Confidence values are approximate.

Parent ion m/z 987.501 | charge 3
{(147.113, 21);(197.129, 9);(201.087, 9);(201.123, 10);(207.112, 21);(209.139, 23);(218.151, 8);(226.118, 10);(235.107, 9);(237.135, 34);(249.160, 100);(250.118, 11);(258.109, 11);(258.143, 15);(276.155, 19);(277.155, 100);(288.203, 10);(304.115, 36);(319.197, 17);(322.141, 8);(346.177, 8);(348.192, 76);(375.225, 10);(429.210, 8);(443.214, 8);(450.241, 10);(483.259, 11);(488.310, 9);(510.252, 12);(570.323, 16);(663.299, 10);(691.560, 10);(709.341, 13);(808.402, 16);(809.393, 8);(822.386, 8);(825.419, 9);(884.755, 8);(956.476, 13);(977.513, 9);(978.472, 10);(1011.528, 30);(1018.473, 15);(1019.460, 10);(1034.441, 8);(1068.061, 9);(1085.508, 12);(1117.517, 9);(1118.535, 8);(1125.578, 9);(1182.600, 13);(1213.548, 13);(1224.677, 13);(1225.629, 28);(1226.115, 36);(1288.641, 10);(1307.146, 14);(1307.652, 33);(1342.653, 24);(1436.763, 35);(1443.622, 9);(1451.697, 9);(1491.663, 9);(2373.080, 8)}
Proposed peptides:
1. IYAYSNNITSETGFRPLSSLEELVEK, probability 90%
Mods: none | Chemical formula: C132H206N32O45 | Protein match: Transmembrane protein 192 (TMEM192, A0AAA9SR97) | Position in protein: 230-255 | Species: Bos taurus
Fragment assignments:
  147.113 y1
  201.123 internal-LS
  207.112 internal-YA-CO
  235.107 internal-YA
  249.160 a2
  258.143 y2-H2O
  276.155 y2
  277.155 b2
  322.141 internal-AYS
  348.192 b3
  375.225 y3
  429.210 internal-SNNI
  488.310 y4
  1011.528 y18^2
  1068.061 y19^2
  1225.629 y22^2
  1307.146 y23^2
  1307.652 y23^2 isotope
  1342.653 y24^2

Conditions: The sample derives from Bos taurus. Recorded for this sample: material: anterior pituitary; time: 21 weeks of age. Digestion protease: trypsin. Acquisition details: instrument Q Exactive HF, fragmentation HCD.